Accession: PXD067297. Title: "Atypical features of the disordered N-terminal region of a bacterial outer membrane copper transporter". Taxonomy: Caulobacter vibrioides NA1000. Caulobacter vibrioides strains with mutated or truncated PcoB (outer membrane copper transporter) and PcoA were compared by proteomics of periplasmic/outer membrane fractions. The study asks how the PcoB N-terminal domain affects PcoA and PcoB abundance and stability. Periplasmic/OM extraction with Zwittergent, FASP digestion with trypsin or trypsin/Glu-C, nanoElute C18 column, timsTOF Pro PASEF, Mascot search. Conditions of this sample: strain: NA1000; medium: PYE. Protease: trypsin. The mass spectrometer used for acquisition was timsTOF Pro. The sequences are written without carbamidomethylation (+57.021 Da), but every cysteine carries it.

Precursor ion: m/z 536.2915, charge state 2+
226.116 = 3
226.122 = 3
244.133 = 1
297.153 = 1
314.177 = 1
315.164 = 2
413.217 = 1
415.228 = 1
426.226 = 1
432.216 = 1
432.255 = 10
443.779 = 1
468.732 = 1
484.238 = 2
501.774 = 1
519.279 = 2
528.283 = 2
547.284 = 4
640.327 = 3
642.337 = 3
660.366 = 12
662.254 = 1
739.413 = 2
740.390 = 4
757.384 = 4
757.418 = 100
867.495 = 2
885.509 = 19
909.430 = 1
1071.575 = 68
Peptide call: ADKPLDTGVR
Assignment confidence: 99%
Modified residues: none | Monoisotopic mass: 1070.5720 Da | Error: -3.3 ppm | Intensity explained: 90% | Protein's organism: Caulobacter vibrioides | Observed mass: 1070.568 Da | Stretches of unproven order: A1-D2, T7-R10
Identified fragments: 297.153 (b3-H2O); 314.177 (y3-NH3); 315.164 (b3); 415.228 (y4-NH3); 432.255 (y4); 484.238 (int PLDTG); 547.284 (y5); 640.327 (b6); 660.366 (y6); 739.413 (y7-H2O); 740.390 (y7-NH3); 757.418 (y7); 867.495 (y8-H2O); 885.509 (y8); 1071.575 (p)